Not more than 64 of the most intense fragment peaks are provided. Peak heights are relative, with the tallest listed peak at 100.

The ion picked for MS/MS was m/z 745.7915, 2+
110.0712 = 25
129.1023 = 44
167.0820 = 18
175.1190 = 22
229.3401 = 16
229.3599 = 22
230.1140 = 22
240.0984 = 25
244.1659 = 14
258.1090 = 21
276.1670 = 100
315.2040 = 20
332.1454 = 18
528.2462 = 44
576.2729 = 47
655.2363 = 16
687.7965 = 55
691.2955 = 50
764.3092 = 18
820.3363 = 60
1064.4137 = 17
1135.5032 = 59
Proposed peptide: QEVS[Phospho]FEDGQDTR - 99%
Mods: phosphorylation on S4; Taxon: Caenorhabditis elegans; Neutral mass: 1489.568 Da; Order not fixed by the main ion series: Q1-E2, V3-F5, G8-D10
Labelled peaks: 175.1190 (y1) | 230.1140 (a2) | 240.0984 (b2-H2O) | 258.1090 (b2) | 276.1670 (y2) | 576.2729 (y5) | 691.2955 (y6) | 820.3363 (y7) | 1135.5032 (y10-H3PO4)

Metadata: Sampled organism(s): Caenorhabditis elegans. Sample details: material: whole animals, neuronal proteins labelled by TurboID; genotype: pan-neuronal pkc-1(A160E) gain of function; pan-neuronal TurboID; time: young adult; extract: streptavidin-enriched proteins, phosphopeptides. Protease used: trypsin. The instrument was Q Exactive HF, and the fragmentation method was HCD.